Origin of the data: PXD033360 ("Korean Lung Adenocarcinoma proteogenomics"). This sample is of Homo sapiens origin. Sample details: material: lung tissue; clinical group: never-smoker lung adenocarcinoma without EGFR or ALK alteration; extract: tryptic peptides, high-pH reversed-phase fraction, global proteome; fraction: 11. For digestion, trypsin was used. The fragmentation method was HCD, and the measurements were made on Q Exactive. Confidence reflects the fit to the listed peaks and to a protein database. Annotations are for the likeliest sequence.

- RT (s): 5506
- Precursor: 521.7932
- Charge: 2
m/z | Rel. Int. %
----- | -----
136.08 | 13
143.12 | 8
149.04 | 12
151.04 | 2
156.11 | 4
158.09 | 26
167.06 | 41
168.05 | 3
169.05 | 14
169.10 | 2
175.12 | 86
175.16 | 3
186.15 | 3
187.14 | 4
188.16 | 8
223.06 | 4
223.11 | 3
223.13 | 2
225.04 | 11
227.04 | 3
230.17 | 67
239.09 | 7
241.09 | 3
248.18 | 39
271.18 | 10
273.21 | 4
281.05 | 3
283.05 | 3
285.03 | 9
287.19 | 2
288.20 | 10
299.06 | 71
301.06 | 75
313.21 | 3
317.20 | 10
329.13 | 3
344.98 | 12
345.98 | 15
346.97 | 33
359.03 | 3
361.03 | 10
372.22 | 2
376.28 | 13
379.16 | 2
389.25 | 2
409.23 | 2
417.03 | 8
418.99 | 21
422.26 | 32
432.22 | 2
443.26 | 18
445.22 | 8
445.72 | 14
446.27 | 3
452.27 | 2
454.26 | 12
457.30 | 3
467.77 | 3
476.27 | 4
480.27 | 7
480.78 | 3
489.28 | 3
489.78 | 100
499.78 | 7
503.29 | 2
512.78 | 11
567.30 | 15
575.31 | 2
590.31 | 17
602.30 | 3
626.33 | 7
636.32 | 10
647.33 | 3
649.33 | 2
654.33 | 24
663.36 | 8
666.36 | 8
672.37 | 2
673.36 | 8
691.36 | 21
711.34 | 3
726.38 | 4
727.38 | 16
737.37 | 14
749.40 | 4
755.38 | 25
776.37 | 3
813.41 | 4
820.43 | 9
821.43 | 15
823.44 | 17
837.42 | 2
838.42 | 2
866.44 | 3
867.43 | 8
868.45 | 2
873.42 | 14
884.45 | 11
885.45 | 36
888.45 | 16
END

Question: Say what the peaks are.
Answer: y1 +R = 175.12 | y2 +L = 288.20 | y3 +T = 389.25 | y6 +YSS = 726.38 | b1 +(+229.16)-S = 317.20 | b2 +Y = 480.27 | b3 +S = 567.30 | b4 +S = 654.33 | b5 +T = 755.38 | y1-NH3 = 158.09 | y2-NH3 = 271.18 | y3-NH3 = 372.22 | b4-H2O = 636.32 | b5-H2O = 737.37 | a2 = 452.27 | a4 = 626.33 | a5 = 727.38 | p-H2O 2+ = 512.78 | imm(Y) = 136.08 | tag ion = 230.17

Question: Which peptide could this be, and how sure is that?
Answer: (+229.16)-SYSSTLR [90%]

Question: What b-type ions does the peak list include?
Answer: b1, b2, b3, b4 and b5.